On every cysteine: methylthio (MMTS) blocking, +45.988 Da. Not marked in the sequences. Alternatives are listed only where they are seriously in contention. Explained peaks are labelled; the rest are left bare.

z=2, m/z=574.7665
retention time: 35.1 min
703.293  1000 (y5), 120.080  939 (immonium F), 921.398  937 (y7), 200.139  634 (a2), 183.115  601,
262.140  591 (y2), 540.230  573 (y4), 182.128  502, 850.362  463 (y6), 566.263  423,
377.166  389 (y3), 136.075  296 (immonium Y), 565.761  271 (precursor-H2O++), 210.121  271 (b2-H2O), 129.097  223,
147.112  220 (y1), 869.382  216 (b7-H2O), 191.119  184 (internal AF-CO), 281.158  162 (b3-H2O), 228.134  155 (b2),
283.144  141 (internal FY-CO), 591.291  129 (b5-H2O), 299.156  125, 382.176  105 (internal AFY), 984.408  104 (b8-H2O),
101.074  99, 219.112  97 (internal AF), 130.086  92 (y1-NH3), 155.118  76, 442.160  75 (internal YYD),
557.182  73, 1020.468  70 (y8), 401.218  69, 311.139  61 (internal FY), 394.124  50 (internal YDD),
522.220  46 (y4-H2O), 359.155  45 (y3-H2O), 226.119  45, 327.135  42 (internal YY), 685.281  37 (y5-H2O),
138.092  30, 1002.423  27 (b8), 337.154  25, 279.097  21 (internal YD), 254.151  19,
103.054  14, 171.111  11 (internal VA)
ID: QVAFYYDDK (99%)
Formula: C54H73N11O17; Error: -0.1 ppm; Cleavages seen: 8 of 8; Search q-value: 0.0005; Specificity: one end was not made by the enzyme

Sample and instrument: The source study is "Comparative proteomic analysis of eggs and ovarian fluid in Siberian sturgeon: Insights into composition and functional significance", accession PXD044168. The sample is from Acipenser baerii. Enzymatic digestion was performed using trypsin. The experiment used Orbitrap Exploris 480 as its mass spectrometer.